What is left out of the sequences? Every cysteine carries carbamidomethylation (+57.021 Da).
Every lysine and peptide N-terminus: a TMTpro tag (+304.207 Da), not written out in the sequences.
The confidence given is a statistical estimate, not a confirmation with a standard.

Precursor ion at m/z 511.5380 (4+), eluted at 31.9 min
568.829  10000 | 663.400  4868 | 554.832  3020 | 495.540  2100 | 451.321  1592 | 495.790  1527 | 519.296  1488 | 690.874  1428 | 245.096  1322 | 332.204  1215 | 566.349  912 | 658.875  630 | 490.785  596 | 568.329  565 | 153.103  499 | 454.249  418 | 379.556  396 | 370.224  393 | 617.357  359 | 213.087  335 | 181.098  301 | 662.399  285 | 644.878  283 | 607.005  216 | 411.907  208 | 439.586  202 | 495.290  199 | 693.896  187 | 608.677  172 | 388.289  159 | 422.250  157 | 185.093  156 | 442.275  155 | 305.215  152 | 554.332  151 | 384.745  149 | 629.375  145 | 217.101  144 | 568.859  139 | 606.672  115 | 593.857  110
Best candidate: HLGRPDGVPM[Oxidation]PDK - confident
Modified residues: oxidation on M10
Calculated monoisotopic mass: 2042.1228 Da
Precursor error: +0.0 ppm
Bonds covered: 9 of 12
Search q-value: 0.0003
Protein match: Phosphoglycerate kinase 1 (Pgk1, P09411)
Position in protein: 63-75
Organism: Mus musculus
Precursor neutral mass: 2042.123 Da
Fragment annotation: 451.321 y1 +K; 566.349 y2 +D; 663.400 y3 +P; 332.204 y3^2; 454.249 y5^2 +PM[Oxidation]; 442.275 b1 +H; 384.745 b4^2 +LGR; 490.785 b6^2 +PD; 519.296 b7^2 +G; 568.829 b8^2 +V; 379.556 b8^3; 617.357 b9^2 +P; 411.907 b9^3; 690.874 b10^2 +M[Oxidation]; 422.250 y5-CH4SO^2; 495.540 precursor-CH4SO^4; 185.093 PD-CO internal; 213.087 PD internal; 217.101 PM[Oxidation]-CO internal; 245.096 PM[Oxidation] internal; 305.215 whole tag; 495.790 precursor-CH4SO^4+i

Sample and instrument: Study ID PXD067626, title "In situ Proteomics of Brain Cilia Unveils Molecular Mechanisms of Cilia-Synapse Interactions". The sample was obtained from Mus musculus. The sample: extract: streptavidin-enriched biotinylated proteins; fraction: fraction 7. The enzyme used for digestion was trypsin. Precursor fragmentation: HCD.